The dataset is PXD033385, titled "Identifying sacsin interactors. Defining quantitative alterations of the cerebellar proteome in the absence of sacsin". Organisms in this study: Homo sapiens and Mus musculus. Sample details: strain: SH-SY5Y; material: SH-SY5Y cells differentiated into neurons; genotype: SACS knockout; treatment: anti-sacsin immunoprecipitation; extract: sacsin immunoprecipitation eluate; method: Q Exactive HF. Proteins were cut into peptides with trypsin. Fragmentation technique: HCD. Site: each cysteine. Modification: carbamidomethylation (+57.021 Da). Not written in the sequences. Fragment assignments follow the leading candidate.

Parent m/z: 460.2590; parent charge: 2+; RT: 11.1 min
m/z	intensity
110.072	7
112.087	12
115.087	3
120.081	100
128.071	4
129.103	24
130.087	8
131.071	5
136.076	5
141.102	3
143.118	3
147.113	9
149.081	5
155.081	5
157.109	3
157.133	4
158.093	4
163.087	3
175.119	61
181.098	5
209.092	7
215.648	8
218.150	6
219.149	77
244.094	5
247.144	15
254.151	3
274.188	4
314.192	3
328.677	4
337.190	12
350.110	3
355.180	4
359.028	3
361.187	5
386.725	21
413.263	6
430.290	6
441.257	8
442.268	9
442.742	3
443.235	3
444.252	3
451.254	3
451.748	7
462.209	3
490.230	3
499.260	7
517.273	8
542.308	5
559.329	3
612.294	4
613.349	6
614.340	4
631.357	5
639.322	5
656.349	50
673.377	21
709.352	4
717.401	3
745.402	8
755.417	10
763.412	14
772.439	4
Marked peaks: 175.119 -> y(1) | 430.290 -> y(3) | 559.329 -> y(4) | 673.377 -> y(5) | 337.190 -> y(5) 2+ | 772.439 -> y(6) | 386.725 -> y(6) 2+ | 247.144 -> b(2) | 361.187 -> b(3) | 490.230 -> b(4) | 745.402 -> b(6) | 157.109 -> y(1)-H2O | 158.093 -> y(1)-NH3 | 314.192 -> y(2)-NH3 | 413.263 -> y(3)-NH3 | 542.308 -> y(4)-NH3 | 656.349 -> y(5)-NH3 | 328.677 -> y(5)-NH3 2+ | 755.417 -> y(6)-NH3 | 219.149 -> a(2) | 717.401 -> a(6) | 451.254 -> p-H2O 2+ | 451.748 -> p-NH3 2+ | 244.094 -> int(NE) | 499.260 -> int(NEVR) | 112.087 -> imm. R-NH3 | 120.081 -> imm. F
Peptide candidates:
#1 FVNEVRR - 98%
Modified residues: none; Formula: C40H66N14O11; Monoisotopic mass: 918.5035 Da; Error: -0.1 ppm; Stretches of unproven order: V5-R6